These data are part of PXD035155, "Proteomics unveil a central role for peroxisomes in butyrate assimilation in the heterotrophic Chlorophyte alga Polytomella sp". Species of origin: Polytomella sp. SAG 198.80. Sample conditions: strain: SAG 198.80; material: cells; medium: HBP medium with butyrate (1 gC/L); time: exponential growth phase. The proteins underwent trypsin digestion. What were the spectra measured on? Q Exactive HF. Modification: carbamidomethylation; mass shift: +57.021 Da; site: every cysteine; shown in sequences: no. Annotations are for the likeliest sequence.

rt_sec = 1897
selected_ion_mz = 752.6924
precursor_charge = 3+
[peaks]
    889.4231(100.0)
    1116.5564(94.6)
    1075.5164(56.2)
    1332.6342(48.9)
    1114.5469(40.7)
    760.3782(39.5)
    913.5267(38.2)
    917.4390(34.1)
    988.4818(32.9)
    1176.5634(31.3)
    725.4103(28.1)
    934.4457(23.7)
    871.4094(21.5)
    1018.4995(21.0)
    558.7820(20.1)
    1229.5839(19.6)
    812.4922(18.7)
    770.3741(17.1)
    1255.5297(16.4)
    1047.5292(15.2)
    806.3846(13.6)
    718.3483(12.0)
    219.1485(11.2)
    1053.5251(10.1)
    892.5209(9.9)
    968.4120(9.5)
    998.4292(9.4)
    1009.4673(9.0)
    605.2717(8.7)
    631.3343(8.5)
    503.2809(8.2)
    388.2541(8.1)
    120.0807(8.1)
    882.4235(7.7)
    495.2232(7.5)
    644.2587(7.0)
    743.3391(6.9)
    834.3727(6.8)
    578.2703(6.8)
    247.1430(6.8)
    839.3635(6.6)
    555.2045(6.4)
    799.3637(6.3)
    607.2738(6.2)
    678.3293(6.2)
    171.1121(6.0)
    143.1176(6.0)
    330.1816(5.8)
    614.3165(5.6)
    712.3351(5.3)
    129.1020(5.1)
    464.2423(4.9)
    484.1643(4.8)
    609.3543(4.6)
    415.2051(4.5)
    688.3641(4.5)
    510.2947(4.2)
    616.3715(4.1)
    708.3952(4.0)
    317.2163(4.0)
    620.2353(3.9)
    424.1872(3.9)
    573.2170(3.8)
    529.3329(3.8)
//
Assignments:
  317.2163 y3+
  388.2541 y4+
  503.2809 y5+
  631.3343 y6+
  760.3782 y7+
  889.4231 y8+
  988.4818 y9+
  1075.5164 y10+
  1176.5634 y11+
  247.1430 b2+
  1009.4673 b9+
  129.1020 y1-H2O+
  614.3165 y6-NH3+
  743.3391 y7-NH3+
  871.4094 y8-H2O+
  1229.5839 y12-H2O+
  839.3635 y16-NH3++
  330.1816 b3-H2O+
  219.1485 a2+
  120.0807 Imm-F
Proposed peptide: VFTLTDCTAATSVEEQDAAVK
Posterior probability: 99%
Modified residues: only the fixed ones | Elemental formula: C95H154N24O37S | Calculated monoisotopic mass: 2255.0627 Da | Error: -3.3 ppm | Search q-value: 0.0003 | Protein match: Isochorismatase-like domain-containing protein (PPAR00522_LOCUS14767, A0A7S0VCW5) | Observed mass: 2255.055 Da | Stretches of unproven order: V1-F2, T3-A9, A19-K21